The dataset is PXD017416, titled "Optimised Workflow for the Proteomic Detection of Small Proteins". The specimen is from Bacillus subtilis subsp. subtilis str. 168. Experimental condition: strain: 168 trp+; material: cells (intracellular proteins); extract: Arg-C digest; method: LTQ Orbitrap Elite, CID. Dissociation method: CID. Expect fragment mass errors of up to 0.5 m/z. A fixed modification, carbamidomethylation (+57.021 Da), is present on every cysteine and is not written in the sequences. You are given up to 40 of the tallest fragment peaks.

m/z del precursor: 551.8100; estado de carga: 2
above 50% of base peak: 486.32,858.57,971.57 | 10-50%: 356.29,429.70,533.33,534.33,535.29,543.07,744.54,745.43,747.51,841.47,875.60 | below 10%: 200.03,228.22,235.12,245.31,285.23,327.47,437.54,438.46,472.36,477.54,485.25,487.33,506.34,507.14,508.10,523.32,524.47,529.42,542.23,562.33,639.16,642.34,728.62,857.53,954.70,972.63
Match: NLGAPYELLL
Assignment confidence: firm, 99%
Runners-up: none
Modifications: none
Chemical formula: C52H83N11O15
Cleavages seen: 6 of 9
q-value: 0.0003
Cleavage: one end was not made by the enzyme
Residues whose order the peaks leave open: N1-L2, P5-E7
Peak identities:
228.22,b2
245.31,y2
285.23,b3
356.29,b4
543.07,p-H2O 2+
745.43,b7
747.51,y6
841.47,b8-NH3
857.53,y8-H2O
858.57,b8
875.60,y8
971.57,b9
972.63,b9 13C